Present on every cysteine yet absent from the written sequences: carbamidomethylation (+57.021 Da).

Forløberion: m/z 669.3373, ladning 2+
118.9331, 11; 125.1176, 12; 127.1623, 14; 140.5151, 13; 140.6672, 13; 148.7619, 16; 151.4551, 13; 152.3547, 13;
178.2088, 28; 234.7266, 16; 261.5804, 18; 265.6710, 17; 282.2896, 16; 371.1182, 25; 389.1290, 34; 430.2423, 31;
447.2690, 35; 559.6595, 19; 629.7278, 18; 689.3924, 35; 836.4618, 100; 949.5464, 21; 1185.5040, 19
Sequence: DGDTIFIEPFR[Dimethyl]
Estimated probability: 0.40
Peak assignments: 447.2690 -> y3 | 689.3924 -> y5 | 836.4618 -> y6 | 949.5464 -> y7 | 389.1290 -> b4 | 430.2423 -> y3-17 | 371.1182 -> b4-18

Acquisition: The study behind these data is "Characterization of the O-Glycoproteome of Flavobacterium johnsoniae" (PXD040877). Species sampled: Flavobacterium johnsoniae UW101. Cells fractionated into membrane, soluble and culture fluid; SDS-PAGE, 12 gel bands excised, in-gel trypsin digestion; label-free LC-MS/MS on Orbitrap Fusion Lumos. Sample details: strain: UW101; material: soluble fraction; extract: SDS-PAGE gel bands, trypsin digest. Proteins were digested with trypsin. Mass spectrometer: Orbitrap Fusion Lumos.